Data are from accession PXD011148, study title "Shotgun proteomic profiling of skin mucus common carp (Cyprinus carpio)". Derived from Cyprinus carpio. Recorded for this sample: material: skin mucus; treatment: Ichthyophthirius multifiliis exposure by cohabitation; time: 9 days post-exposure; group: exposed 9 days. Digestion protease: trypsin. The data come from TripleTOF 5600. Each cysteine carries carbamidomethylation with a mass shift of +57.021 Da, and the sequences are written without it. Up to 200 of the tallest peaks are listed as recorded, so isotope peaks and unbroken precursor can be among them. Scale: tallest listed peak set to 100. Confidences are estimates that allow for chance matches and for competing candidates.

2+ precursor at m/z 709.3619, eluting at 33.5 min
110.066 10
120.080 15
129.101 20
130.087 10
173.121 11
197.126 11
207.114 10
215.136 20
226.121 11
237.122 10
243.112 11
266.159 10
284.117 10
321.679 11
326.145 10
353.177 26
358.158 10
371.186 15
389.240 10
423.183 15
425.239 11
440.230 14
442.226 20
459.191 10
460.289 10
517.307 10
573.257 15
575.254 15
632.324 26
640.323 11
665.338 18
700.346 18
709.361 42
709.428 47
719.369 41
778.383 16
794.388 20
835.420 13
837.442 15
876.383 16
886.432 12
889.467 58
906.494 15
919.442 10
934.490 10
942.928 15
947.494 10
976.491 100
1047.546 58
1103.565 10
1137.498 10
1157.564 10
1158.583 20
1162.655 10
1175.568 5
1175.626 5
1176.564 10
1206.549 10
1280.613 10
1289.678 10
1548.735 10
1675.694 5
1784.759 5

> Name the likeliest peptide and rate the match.
ELQASGLSGDALEK, near certain, 99%

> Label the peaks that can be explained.
y3 at 389.240; y6 at 632.324; y7 at 719.369; y9 at 889.467; y10 at 976.491; y11 at 1047.546; y12 at 1175.568; b3 at 371.186; b4 at 442.226; y1-H2O at 129.101; y1-NH3 at 130.087; y12-H2O at 1157.564; y12-NH3 at 1158.583; b3-H2O at 353.177; a2 at 215.136; prec-H2O 2+ at 700.346; prec 2+ at 709.361

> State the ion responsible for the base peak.
The m/z 976.491 peak is y10, meaning the last 10 residues (SGLSGDALEK), charge 1+.

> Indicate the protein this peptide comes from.
Glucose-6-phosphate isomerase (LOC109101932, A0A8C2CIU9), residues 468 to 481; number of other genes with the same peptide: 4.

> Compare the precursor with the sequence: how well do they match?
A theoretical m/z of 709.3621 puts the error at -0.3 ppm.